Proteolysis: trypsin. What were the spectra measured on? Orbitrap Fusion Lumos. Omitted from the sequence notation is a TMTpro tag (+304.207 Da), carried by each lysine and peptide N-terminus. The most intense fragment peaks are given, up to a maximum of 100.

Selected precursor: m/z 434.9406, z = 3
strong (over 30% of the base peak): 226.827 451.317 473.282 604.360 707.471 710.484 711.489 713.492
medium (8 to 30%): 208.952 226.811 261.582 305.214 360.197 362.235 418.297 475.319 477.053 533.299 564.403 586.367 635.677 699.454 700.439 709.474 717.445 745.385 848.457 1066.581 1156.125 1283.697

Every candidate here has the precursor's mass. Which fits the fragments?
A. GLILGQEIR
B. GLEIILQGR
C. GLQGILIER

GLEIILQGR, listed as B. The number of matched b and y ions is 2 for A, 8 for B and 3 for C.

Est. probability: 99%
Ions assigned:
- 305.214: tag ion
- 360.197: y3
- 362.235: b1
- 473.282: y4
- 475.319: b2
- 586.367: y5
- 604.360: b3
- 699.454: y6
- 717.445: b4